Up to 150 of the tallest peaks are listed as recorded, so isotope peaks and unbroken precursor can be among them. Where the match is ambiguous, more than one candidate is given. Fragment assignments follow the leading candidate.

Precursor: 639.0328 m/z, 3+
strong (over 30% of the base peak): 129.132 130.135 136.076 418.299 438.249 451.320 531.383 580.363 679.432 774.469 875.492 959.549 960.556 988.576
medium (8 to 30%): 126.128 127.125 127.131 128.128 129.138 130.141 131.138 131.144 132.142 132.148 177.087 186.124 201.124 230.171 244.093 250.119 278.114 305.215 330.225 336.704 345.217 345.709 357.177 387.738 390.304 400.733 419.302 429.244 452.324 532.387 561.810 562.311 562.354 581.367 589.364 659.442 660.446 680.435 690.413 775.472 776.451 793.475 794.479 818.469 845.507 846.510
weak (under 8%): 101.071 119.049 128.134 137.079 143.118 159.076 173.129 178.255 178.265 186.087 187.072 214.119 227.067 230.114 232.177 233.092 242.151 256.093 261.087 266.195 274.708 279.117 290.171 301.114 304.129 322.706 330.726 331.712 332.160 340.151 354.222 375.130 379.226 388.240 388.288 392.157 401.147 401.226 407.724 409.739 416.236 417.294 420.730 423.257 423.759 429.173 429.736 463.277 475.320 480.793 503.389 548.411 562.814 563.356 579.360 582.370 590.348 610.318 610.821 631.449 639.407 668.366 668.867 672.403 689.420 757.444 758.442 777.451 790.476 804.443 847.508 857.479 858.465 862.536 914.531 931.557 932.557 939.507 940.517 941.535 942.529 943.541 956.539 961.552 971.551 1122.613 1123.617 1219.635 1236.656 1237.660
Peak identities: 101.07 = immonium Q | 126.13 = reporter ion | 127.13 = reporter ion | 127.13 = reporter ion | 128.13 = reporter ion | 128.13 = reporter ion | 129.13 = reporter ion | 129.14 = reporter ion | 130.14 = reporter ion | 130.14 = reporter ion | 131.14 = reporter ion | 131.14 = reporter ion | 132.14 = reporter ion | 132.15 = reporter ion | 136.08 = immonium Y | 137.08 = immonium Y+i | 159.08 = int DA-CO | 186.09 = int AN | 186.12 = int NV-CO | 187.07 = int DA | 214.12 = int NV | 242.15 = int LQ | 244.09 = int QD | 250.12 = int NY-CO | 278.11 = int NY | 279.12 = int NY+i | 301.11 = int DAN | 305.22 = tag ion | 357.18 = int LQD | 390.30 = a1 | 392.16 = int NYN | 418.30 = b1 | 419.30 = b1+i | 429.17 = int QDAN | 451.32 = y1 | 452.32 = y1+i | 503.39 = a2 | 531.38 = b2 | 532.39 = b2+i | 562.35 = y2-H2O | 563.36 = y2-H2O+i | 580.36 = y2 | 581.37 = y2+i | 582.37 = y2+2i | 631.45 = a3 | 659.44 = b3 | 660.45 = b3+i | 679.43 = y3 | 680.44 = y3+i | 757.44 = b4-NH3 | 758.44 = b4-NH3+i | 774.47 = b4 | 775.47 = b4+i | 776.45 = y4-NH3 | 777.45 = y4-NH3+i | 793.48 = y4 | 794.48 = y4+i | 845.51 = b5 | 846.51 = b5+i | 847.51 = b5+2i | 931.56 = a6 | 932.56 = a6+i | 939.51 = y5-NH3 | 940.52 = y5-NH3+i | 941.54 = b6-H2O | 942.53 = b6-NH3 | 943.54 = b6-NH3+i | 956.54 = y5 | 959.55 = b6 | 960.56 = b6+i | 961.55 = b6+2i | 1122.61 = b7 | 1123.62 = b7+i | 1219.64 = b8-NH3 | 1236.66 = b8 | 1237.66 = b8+i
Peptide call: (tmtpro)-LLQDANYNVEK(tmtpro)
Match confidence: 0.99
Mods: a TMTpro tag on the N-terminus and a TMTpro tag on K11
Calculated monoisotopic mass: 1914.0708 Da
Error: +3.0 ppm
Protein: ATP-dependent clpX-like chaperone, mitochondrial (Clpx, Q9JHS4)
Position in protein: 340-350
Organism: Mus musculus
Order taken from the database: none

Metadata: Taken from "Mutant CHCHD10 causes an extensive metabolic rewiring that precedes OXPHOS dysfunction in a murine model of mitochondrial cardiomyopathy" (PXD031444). The sample was taken from Mus musculus. Sample conditions: material: heart. Protease for the digest: trypsin. Acquisition: HCD on Orbitrap Fusion Lumos.